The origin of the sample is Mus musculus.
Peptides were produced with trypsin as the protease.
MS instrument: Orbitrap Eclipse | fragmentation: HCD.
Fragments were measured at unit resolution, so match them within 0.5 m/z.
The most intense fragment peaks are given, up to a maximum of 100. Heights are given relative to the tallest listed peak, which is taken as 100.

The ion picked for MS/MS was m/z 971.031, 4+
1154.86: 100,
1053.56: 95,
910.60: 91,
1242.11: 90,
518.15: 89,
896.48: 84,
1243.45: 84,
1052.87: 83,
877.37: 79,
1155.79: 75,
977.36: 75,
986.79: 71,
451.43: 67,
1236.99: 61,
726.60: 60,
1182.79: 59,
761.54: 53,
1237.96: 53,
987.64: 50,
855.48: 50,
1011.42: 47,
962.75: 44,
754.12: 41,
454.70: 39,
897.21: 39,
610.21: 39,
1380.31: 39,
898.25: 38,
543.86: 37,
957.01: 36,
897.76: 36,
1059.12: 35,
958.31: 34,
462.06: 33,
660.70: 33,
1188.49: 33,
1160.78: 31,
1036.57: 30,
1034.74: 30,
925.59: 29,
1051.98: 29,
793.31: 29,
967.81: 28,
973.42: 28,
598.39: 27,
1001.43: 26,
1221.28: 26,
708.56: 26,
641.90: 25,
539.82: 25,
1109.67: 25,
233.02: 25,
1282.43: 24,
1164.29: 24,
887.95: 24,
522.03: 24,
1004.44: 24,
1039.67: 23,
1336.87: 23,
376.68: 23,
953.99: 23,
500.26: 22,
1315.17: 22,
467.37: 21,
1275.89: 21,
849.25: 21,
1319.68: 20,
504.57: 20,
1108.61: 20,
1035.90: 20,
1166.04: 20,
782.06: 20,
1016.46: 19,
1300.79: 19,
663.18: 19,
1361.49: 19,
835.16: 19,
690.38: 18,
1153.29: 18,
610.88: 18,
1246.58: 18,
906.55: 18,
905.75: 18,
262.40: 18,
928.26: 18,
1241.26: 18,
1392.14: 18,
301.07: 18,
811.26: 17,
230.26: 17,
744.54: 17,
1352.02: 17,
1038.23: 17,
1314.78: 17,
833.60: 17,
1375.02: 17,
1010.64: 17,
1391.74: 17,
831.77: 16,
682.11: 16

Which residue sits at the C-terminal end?
Residue: lysine (K).

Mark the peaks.
y1 +K[TMTpro] = 451.43 | y2 +F = 598.39 | y3 +Q = 726.60 | y5 +AQ = 925.59 | y6 +N = 1039.67 | y7 +D = 1154.86 | y15²⁺ = 1109.67 | b4 = 1034.74 | b4²⁺ = 518.15 | b6²⁺ +PS = 610.21 | b7²⁺ +T = 660.70 | b10²⁺ +GEG = 782.06 | b14²⁺ = 1051.98 | b15²⁺ +L = 1108.61 | b17²⁺ +FE = 1246.58 | b18²⁺ +H = 1315.17 | b23³⁺ = 1052.87 | y3-H2O = 708.56 | b4 isotope = 1035.90 | y7 isotope = 1155.79

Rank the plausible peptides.
[TMTpro]-ALK[TMTpro]LPSTGEGTQFYLFEHVDNAQQFK[TMTpro] (confident)

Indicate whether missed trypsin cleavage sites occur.
1, after K3.